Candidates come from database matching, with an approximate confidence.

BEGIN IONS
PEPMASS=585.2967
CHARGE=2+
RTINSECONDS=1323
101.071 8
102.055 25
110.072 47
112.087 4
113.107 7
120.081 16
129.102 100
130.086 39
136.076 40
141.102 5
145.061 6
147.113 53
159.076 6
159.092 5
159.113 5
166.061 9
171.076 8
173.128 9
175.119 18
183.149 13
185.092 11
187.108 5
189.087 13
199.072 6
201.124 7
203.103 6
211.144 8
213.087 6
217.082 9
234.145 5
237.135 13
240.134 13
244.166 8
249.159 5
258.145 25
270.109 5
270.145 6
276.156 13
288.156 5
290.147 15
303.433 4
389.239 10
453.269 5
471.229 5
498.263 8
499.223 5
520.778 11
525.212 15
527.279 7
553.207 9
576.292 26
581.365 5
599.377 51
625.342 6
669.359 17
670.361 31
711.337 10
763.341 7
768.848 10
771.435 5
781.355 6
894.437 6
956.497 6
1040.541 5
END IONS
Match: EPLMYFIEK
P(correct): 75%
Next best: RSESFSSIEK 5%; something else 20%
Measured neutral mass: 1168.579 Da
Explained peaks for the leading candidate: 102.055 -> a1; 120.081 -> imm. F; 129.102 -> y1-H2O; 130.086 -> y1-NH3; 136.076 -> imm. Y; 147.113 -> y1; 258.145 -> y2-H2O; 276.156 -> y2; 389.239 -> y3; 471.229 -> b4; 520.778 -> y8++; 576.292 -> precursor-H2O++; 763.341 -> b6-H2O; 781.355 -> b6; 894.437 -> b7; 1040.541 -> y8

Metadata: Enzyme: trypsin. These spectra were measured on Q Exactive HF-X.